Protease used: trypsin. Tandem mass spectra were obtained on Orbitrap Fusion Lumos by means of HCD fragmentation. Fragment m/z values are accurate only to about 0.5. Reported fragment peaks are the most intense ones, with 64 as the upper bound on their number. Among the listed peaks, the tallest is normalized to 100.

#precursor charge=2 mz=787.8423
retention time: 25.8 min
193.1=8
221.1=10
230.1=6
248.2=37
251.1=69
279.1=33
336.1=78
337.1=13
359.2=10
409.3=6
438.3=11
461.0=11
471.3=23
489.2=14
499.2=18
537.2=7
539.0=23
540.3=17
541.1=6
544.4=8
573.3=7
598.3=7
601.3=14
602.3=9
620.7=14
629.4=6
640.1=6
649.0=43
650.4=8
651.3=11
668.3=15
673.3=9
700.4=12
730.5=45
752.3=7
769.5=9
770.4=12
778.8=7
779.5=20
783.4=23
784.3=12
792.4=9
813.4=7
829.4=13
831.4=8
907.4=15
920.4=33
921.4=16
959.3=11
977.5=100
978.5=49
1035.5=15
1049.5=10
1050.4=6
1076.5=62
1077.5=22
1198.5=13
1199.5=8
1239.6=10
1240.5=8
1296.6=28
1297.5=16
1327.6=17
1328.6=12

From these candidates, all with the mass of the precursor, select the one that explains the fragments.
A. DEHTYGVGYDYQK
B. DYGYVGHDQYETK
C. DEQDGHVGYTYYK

B

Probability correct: 99%
Annotated peaks:
230.1	y2-18
248.2	y2
251.1	a2
279.1	b2
336.1	b3
359.2	y3-18
461.0	y7(2+)
471.3	a4
489.2	y8(2+)
499.2	b4
539.0	y9(2+)
540.3	y4
541.1	y4+i
598.3	b5
649.0	y11(2+)
650.4	y5-18
651.3	y5-17
668.3	y5
730.5	y12(2+)
778.8	precursor-18(2+)
783.4	y6
784.3	y6+i
792.4	b7
907.4	b8
920.4	y7
921.4	y7+i
977.5	y8
978.5	y8+i
1035.5	b9
1076.5	y9
1077.5	y9+i
1198.5	b10
1199.5	b10+i
1239.6	y10
1240.5	y10+i
1296.6	y11
1297.5	y11+i
1327.6	b11
1328.6	b11+i